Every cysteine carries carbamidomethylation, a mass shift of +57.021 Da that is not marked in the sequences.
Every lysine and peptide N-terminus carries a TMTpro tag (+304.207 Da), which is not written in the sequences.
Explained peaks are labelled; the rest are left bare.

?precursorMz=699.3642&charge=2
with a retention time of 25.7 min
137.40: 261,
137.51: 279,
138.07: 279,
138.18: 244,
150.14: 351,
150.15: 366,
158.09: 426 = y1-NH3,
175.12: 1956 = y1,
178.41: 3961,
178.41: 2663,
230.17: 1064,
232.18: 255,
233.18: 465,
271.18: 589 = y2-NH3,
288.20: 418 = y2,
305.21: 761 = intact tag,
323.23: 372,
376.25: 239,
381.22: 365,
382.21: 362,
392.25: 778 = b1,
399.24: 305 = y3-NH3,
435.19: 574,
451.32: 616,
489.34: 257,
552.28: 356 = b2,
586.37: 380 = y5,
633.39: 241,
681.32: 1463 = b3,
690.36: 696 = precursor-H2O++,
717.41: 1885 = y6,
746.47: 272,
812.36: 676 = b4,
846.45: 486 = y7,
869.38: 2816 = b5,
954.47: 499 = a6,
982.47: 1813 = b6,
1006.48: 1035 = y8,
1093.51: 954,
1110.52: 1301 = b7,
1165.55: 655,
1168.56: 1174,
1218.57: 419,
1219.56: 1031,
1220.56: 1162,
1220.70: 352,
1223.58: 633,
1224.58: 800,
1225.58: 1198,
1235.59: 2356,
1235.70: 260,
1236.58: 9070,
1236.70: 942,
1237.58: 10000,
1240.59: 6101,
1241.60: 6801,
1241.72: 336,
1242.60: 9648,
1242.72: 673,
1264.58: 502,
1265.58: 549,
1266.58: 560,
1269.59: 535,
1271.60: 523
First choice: SCEMGLQLR
Conf.: 0.99
Alternative assignments: none found
PTMs: only the fixed ones; Molecular formula: C51[13C]7H101N15[15N]2O18S2; Matched intensity: 21%; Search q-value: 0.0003; Taxon: Homo sapiens; Order taken from the database: none

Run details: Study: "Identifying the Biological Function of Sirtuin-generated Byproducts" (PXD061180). Derived from Homo sapiens. The digesting enzyme was trypsin. MS/MS on Orbitrap Fusion Lumos, fragmentation by HCD.